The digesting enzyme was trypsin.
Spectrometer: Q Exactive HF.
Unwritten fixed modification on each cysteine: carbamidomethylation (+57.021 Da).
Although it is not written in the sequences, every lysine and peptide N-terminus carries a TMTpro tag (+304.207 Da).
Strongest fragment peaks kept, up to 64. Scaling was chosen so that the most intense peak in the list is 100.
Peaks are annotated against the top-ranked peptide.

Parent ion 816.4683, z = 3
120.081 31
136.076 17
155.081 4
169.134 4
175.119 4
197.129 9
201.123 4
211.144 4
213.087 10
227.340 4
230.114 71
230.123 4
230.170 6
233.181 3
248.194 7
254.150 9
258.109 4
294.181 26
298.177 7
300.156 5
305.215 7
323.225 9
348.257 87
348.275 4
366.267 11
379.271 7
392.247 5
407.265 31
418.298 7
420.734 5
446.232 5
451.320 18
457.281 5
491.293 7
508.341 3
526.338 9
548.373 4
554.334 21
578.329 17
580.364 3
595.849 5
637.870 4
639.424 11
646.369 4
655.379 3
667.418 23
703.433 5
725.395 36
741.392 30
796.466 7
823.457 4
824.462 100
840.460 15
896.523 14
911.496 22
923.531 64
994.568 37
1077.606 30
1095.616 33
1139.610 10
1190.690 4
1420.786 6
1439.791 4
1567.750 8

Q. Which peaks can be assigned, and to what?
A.
- 230.114: y2
- 896.523: y8
- 491.293: b1
- 578.329: b2
- 725.395: b3
- 824.462: b4
- 923.531: b5
- 994.568: b6
- 1095.616: b7
- 213.087: y2-NH3
- 1077.606: b7-H2O
- 1190.690: b8-H2O
- 1420.786: b10-H2O
- 796.466: a4
- 169.134: internal PV-CO
- 197.129: internal PV
- 211.144: internal IP
- 294.181: internal PPV
- 407.265: internal IPPV
- 457.281: internal PVIF
- 554.334: internal PPVIF
- 667.418: internal PPVIFL
- 120.081: imm(F)
- 305.215: intact tag

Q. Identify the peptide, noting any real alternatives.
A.
1. WSFVVATITEIPPVIFLPN (very strong, 99%)